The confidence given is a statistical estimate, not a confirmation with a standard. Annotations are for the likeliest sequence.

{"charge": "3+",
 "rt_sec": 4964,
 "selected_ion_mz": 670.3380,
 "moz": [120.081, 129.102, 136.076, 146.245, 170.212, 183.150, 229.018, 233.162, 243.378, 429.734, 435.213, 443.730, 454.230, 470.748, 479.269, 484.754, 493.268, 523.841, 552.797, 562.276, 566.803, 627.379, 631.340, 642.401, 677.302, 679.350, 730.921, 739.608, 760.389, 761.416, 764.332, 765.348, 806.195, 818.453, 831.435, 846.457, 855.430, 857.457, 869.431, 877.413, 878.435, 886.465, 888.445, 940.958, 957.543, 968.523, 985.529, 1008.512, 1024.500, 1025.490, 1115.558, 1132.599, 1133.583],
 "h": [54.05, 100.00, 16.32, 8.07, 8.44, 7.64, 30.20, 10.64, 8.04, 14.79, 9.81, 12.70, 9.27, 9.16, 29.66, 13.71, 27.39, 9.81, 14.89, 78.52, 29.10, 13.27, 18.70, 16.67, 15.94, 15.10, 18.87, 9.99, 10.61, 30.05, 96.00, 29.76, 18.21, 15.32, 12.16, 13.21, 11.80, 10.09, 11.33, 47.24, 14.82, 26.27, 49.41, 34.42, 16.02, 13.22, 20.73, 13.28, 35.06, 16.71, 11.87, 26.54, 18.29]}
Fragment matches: 120.08 -> imm. F, 435.21 -> b9-NH3++, 443.73 -> b9++, 484.75 -> b10-NH3++, 493.27 -> b10++, 562.28 -> y4, 566.80 -> b11++, 677.30 -> y5, 764.33 -> y6, 869.43 -> b9-NH3, 877.41 -> y7, 886.47 -> b9, 940.96 -> y17++, 985.53 -> b10, 1024.50 -> y8, 1115.56 -> b11-NH3, 1132.60 -> b11
Possible peptides:
#1 KGDGMRGLAVFISDIRNC(+57.02) (0.90)
PTMs: carbamidomethylation on C18
Formula: C84H141N27O26S2
Theoretical neutral mass: 2007.9983 Da
Mass error: -3.0 ppm
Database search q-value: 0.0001
Precursor neutral mass: 2007.992 Da
Residues whose order the peaks leave open: G2-A9, I15-C18

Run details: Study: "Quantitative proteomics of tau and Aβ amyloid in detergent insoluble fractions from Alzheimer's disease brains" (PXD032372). The material is from Homo sapiens. Peptides were produced with Lys-N as the protease. Instrument: Orbitrap Eclipse (fragmentation by HCD).